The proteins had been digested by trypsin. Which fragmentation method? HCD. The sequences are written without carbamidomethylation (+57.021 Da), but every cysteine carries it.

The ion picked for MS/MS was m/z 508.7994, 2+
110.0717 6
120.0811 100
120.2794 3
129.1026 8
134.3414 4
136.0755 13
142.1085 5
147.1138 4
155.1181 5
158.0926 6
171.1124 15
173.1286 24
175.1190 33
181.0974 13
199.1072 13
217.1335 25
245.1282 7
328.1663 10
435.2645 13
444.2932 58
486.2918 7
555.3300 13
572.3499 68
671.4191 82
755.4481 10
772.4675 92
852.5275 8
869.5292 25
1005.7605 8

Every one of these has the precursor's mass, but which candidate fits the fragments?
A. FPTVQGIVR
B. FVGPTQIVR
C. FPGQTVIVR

Candidate A. A count of matched b and y ions gives 7 for A, 3 for B and 5 for C.

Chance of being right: 0.99
Ion assignments: 120.0811 is immonium F | 772.4675 is y7 | 671.4191 is y6 | 572.3499 is y5 | 444.2932 is y4 | 175.1190 is y1 | 217.1335 is a2 | 171.1124 is internal GI | 181.0974 is internal PT-H2O | 555.3300 is y5-NH3 | 435.2645 is y8++ | 199.1072 is internal PT | 328.1663 is b3-H2O | 755.4481 is y7-NH3 | 245.1282 is b2 | 158.0926 is y1-NH3